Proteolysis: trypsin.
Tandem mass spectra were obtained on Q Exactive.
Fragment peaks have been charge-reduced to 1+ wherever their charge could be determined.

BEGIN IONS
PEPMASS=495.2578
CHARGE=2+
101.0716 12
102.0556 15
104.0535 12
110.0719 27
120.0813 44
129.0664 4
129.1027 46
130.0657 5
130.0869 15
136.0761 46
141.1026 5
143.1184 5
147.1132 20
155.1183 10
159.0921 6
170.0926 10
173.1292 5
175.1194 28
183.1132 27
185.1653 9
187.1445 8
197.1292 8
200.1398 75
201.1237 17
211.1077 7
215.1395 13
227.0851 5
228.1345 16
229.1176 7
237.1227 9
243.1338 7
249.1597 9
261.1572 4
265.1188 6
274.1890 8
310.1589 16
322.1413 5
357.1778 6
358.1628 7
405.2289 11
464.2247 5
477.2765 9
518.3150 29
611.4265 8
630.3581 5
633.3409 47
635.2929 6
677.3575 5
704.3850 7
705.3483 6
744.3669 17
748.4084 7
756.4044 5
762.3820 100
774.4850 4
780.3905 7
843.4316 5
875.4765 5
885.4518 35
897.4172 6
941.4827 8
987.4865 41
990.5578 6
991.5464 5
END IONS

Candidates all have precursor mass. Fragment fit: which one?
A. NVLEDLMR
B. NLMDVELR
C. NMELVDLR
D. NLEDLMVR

Option D. Tally of matched b and y ions: 2 for A, 4 for B, 2 for C and 9 for D.

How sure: secure, 99%
Fragment ions: 175.1194 y1; 274.1890 y2; 405.2289 y3; 518.3150 y4; 633.3409 y5; 762.3820 y6; 875.4765 y7; 228.1345 b2; 357.1778 b3; 744.3669 y6-18; 211.1077 b2-17; 200.1398 a2; 358.1628 int(LED); 102.0556 immonium E; 104.0535 immonium M